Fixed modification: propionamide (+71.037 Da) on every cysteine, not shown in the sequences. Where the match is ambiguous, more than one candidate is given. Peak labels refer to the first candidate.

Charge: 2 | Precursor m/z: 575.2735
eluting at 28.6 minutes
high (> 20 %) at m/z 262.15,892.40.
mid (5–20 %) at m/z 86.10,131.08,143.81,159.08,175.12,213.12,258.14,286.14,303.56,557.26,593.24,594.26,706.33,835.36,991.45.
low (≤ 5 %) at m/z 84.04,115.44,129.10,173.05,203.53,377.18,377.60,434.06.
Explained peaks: {"immonium E-H2O": 84.04, "immonium L/I": 86.10, "a2": 131.08, "b2": 159.08, "y1": 175.12, "b3": 258.14, "y2": 262.15, "y3": 377.18, "y5": 593.24, "y6": 706.33, "y8": 892.40}
Peptide candidates:
- SAVGELSEDSR: almost certain
Modifications: none; Formula: C45H76N14O21; Theoretical neutral mass: 1148.5309 Da; Matched intensity: 74%; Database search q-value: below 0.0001; Protein's organism: Bos taurus; Stretches of unproven order: S1-A2, G4-E5, S7-E8

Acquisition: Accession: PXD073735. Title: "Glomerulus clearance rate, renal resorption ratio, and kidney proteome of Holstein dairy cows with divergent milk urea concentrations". The sample originates from Bos taurus. Sample conditions: strain: German Holstein; material: kidney cortex and medulla; medium: total mixed ration, 15% crude protein. Digestion enzyme: trypsin. Measured on Q Exactive HF.